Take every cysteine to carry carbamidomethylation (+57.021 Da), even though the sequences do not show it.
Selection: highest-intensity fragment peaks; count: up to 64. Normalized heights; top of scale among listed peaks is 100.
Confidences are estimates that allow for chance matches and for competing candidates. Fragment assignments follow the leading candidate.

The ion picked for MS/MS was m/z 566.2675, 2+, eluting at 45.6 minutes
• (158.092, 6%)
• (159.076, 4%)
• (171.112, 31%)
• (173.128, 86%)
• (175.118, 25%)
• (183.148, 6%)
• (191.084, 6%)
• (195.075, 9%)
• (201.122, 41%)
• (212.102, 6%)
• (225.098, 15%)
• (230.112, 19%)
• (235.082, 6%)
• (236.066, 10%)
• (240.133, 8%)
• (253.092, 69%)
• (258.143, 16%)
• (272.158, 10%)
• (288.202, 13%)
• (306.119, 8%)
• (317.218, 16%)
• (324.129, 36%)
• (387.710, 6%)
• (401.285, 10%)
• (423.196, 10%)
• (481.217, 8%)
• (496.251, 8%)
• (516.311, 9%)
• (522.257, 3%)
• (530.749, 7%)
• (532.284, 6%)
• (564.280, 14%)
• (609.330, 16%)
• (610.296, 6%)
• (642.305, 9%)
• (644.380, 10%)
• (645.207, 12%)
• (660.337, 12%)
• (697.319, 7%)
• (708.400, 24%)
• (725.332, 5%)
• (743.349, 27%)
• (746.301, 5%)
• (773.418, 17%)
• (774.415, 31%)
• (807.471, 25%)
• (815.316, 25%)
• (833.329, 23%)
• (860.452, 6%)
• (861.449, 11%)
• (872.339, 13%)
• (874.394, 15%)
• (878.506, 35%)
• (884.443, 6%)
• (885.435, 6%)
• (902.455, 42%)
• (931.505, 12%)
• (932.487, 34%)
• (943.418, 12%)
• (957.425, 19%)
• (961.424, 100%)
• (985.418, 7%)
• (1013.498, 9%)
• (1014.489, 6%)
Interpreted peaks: y3 317.22, y6 642.31, y7 743.35, y8 874.39, y9 961.42, y9²⁺ 481.22, y10²⁺ 530.75, b2 171.11, b3 258.14, b8 815.32, b9 872.34, b10 985.42, y7-H2O 725.33, y9-H2O 943.42, b3-H2O 240.13, a10 957.43
Putative peptide: AVSMTSTDGLK with a sodium ion in place of a proton (+21.982 Da); the site is not settled (prob. 90%)
Observed mass: 1130.520 Da

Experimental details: The protein sample was treated with trypsin for digestion. The mass spectrometer used for acquisition was Q Exactive.